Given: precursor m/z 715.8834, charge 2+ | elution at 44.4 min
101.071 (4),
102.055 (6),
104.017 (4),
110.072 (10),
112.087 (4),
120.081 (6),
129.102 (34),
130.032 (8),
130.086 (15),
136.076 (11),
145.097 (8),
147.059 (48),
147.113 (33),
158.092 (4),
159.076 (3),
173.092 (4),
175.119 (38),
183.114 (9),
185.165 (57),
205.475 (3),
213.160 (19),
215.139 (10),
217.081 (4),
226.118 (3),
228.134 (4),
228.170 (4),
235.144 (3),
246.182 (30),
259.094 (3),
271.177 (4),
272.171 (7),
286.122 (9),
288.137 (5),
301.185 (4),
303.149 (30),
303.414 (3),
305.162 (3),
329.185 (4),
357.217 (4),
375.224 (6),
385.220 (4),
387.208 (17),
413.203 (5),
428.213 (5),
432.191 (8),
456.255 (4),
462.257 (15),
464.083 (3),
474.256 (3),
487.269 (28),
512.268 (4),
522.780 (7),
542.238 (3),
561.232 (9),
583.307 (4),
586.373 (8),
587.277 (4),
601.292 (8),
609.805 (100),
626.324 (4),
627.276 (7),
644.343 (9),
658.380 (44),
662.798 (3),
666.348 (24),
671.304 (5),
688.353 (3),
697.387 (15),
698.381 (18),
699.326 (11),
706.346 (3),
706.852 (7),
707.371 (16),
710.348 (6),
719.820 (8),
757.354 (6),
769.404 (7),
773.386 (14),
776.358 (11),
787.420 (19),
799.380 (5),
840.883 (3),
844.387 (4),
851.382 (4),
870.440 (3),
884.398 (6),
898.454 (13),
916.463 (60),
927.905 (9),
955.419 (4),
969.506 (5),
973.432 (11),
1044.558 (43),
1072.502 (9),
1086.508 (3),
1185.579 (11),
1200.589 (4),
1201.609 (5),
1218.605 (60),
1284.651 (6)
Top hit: VIC(pam)KEEPVSEVK, probability 90%
Theoretical neutral mass: 1429.7487 Da; Precursor error: +2.5 ppm; Explained intensity: 63%; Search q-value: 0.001; Protein: Formin-binding protein 4 (FNBP4, Q8N3X1); Protein positions: 345-356; Taxon: Homo sapiens
Ion assignments:
- imm. E, 102.055
- y1-H2O, 129.102
- y1-NH3, 130.086
- y1, 147.113
- a2, 185.165
- b2, 213.160
- int(SE), 217.081
- y2-H2O, 228.170
- y2, 246.182
- int(EE), 259.094
- int(IC(pam)), 288.137
- int(C(pam)K), 303.149
- y3-H2O, 357.217
- y3, 375.224
- b3, 387.208
- int(EPVS), 413.203
- int(C(pam)KE), 432.191
- y4, 462.257
- int(PVSEV), 512.268
- y9(2+), 522.780
- int(C(pam)KEE), 561.232
- y10-NH3(2+), 601.292
- y10(2+), 609.805
- b5, 644.343
- y6, 658.380
- y11(2+), 666.348
- parent-NH3(2+), 707.371
- y7-H2O, 769.404
- b6, 773.386
- y7, 787.420
- b7, 870.440
- y8-H2O, 898.454
- y8, 916.463
- b8, 969.506
- y9, 1044.558
- b10, 1185.579
- y10-H2O, 1200.589
- y10, 1218.605
- b11, 1284.651

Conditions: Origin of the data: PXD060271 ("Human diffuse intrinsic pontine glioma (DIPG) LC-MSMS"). Sample organism: Homo sapiens. Protease: trypsin. MS2 spectra: HCD, acquired on Q Exactive HF.